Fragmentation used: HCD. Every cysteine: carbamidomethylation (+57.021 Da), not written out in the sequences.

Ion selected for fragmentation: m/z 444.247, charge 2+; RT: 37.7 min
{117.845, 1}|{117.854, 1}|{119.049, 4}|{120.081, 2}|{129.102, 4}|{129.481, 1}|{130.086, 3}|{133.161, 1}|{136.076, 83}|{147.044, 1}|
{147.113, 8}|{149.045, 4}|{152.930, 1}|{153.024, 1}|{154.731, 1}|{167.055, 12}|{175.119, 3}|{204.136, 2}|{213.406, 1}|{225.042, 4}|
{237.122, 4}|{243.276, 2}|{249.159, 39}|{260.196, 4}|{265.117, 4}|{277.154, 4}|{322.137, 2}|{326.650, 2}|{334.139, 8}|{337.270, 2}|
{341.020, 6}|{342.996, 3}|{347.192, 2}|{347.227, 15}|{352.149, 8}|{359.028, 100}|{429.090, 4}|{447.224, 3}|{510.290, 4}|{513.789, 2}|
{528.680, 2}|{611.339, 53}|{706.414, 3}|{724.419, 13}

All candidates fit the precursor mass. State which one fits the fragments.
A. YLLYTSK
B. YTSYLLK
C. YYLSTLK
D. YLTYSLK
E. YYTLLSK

Answer: D
Matches among the b and y ions: 4 for A, 5 for B, 3 for C, 7 for D and 3 for E.

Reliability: 0.99
Annotation: 129.102: y1-H2O, 130.086: y1-NH3, 136.076: imm Y, 147.113: y1, 237.122: TY-CO internal, 249.159: a2, 260.196: y2, 265.117: TY internal, 277.154: b2, 334.139: TYS-H2O internal, 347.227: y3, 352.149: TYS internal, 510.290: y4, 611.339: y5, 706.414: y6-H2O, 724.419: y6